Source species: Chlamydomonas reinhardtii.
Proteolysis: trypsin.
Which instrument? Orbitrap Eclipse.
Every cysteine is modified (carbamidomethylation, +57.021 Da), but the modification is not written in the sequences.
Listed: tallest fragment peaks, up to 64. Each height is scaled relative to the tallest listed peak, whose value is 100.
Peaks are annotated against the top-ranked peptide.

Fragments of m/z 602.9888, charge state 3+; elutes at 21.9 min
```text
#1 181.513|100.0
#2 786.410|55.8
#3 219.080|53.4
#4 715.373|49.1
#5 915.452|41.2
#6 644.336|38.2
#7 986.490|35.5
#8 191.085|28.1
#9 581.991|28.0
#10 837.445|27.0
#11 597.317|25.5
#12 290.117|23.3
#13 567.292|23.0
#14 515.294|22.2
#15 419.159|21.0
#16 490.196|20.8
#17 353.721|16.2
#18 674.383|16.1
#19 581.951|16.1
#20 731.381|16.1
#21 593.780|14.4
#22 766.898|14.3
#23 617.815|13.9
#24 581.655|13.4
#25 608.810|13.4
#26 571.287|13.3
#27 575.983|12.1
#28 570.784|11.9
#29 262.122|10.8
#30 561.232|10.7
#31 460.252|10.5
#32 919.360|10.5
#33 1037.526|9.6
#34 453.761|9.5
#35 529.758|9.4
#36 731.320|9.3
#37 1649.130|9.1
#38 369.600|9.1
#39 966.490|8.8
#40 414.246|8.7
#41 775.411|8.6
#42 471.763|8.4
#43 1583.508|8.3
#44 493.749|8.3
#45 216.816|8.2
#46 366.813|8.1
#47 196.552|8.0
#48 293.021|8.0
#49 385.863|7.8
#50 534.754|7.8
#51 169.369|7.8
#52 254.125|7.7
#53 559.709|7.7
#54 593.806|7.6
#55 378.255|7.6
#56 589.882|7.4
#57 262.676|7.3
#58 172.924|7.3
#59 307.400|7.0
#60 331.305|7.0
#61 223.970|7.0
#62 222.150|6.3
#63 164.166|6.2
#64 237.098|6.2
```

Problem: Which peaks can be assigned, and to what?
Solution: {"460.25": "y4", "674.38": "y6", "837.45": "y7", "966.49": "y8", "1037.53": "y9", "567.29": "b9++", "617.82": "b10++", "731.38": "b12++", "766.90": "b13++", "608.81": "b10-H2O++", "581.66": "precursor-CH4SO+++", "597.32": "precursor-NH3+++"}

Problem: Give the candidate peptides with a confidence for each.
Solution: RPLKQM[+15.9949]AEYTINAQK
Reliability: near certain